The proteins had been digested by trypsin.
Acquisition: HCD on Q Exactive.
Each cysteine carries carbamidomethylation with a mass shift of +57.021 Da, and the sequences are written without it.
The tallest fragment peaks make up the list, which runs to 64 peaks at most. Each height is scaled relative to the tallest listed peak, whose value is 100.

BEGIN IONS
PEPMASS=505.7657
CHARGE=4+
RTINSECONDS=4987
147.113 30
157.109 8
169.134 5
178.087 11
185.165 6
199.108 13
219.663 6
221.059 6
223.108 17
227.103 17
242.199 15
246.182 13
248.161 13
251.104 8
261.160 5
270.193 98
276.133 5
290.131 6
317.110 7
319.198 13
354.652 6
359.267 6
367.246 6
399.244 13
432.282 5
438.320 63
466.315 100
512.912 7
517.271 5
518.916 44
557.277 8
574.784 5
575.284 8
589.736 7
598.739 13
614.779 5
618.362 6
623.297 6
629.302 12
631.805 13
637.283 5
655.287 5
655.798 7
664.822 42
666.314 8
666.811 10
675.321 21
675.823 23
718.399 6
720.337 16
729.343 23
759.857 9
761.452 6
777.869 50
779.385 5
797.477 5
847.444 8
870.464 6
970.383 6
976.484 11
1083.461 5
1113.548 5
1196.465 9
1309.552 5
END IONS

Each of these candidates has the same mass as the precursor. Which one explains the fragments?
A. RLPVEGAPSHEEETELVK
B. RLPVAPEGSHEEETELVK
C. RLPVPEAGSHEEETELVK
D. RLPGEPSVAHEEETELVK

C, sequence RLPVPEAGSHEEETELVK.

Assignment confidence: 99%
Peaks accounted for: 147.11 y1+, 199.11 int(PE-CO), 227.10 int(PE), 242.20 a2+, 246.18 y2+, 270.19 b2+, 359.27 y3+, 367.25 b3+, 438.32 a4+, 466.32 b4+, 518.92 y14+++, 557.28 y9++, 629.30 y11++, 664.82 y12++, 718.40 y6+, 720.34 y13-H2O++, 729.34 y13++, 777.87 y14++, 847.44 y7+, 976.48 y8+, 1113.55 y9+